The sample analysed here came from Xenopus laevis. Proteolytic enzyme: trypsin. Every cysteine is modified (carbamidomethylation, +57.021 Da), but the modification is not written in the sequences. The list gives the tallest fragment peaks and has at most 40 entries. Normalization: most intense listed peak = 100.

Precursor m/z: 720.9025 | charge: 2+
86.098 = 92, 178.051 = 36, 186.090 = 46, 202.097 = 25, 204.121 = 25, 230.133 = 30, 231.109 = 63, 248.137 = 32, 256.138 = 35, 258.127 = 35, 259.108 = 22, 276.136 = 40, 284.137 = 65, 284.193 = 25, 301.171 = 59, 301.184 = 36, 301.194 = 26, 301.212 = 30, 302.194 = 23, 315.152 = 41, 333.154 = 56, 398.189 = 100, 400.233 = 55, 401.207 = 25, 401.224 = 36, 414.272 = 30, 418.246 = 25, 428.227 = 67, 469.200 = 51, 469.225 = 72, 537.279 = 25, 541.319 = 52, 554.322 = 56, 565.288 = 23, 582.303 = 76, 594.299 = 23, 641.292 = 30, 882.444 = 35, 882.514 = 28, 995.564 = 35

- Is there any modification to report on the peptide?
  Nope.

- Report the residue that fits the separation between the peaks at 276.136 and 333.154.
  The residue matching the gap of 57.018 is glycine (G), residue mass 57.021.

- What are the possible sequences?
  QFGIIPWNALPGK
P(correct): 90%
Close rivals: none

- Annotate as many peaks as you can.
  398.189 is int. PWN | 86.098 is imm. L/I | 582.303 is int. PWNAL | 469.225 is int. PWNA | 428.227 is b4-18 | 333.154 is b3 | 541.319 is b5-18 | 315.152 is b3-18 | 276.136 is b2 | 301.184 is y3 | 258.127 is b2-18 | 995.564 is y9 | 248.137 is a2 | 414.272 is y4 | 284.193 is int. GII | 259.108 is b2-17

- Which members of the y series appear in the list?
  y3, y4 and y9.

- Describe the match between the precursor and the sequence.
  Computed m/z 720.9035, giving -1.4 ppm error.

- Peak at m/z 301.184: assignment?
  Ion: y3. m/z: 301.184. Corresponds to the last 3 residues (PGK), charge 1+.